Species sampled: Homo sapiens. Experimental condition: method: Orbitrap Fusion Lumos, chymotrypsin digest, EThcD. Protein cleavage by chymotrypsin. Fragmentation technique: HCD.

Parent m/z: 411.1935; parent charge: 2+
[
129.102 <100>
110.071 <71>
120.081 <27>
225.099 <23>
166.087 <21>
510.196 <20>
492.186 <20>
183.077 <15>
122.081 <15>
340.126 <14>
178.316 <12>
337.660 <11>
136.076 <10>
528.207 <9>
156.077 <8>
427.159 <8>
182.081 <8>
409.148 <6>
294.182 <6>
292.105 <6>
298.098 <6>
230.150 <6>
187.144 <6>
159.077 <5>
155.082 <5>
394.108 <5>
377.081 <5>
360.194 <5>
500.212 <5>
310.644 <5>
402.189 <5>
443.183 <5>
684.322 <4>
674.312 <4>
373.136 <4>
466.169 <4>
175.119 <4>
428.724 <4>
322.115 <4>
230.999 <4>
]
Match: HSN[Deamidated]STKF (very high)
Matched intensity: 46% | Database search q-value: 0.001 | Source protein: Transmembrane emp24 domain-containing protein 9 (TMED9, Q9BVK6) | Position in protein: 123-129 | Organism: Homo sapiens | Observed mass: 820.372 Da | Order not shown by the fragments: none
Fragment ions:
[
129.102 <100> n/a
110.071 <71> H immonium
120.081 <27> F immonium
225.099 <23> b2
166.087 <21> y1
510.196 <20> b5-H2O
492.186 <20> n/a
183.077 <15> n/a
122.081 <15> n/a
340.126 <14> b3
178.316 <12> n/a
337.660 <11> n/a
136.076 <10> n/a
528.207 <9> b5
156.077 <8> n/a
427.159 <8> b4
182.081 <8> n/a
409.148 <6> b4-H2O
294.182 <6> y2
292.105 <6> n/a
298.098 <6> n/a
230.150 <6> int(TK)
187.144 <6> n/a
159.077 <5> n/a
155.082 <5> n/a
394.108 <5> n/a
377.081 <5> n/a
360.194 <5> n/a
500.212 <5> a5
310.644 <5> n/a
402.189 <5> precursor-H2O^2
443.183 <5> n/a
684.322 <4> y6
674.312 <4> n/a
373.136 <4> n/a
466.169 <4> n/a
175.119 <4> n/a
428.724 <4> n/a
322.115 <4> b3-H2O
230.999 <4> n/a
]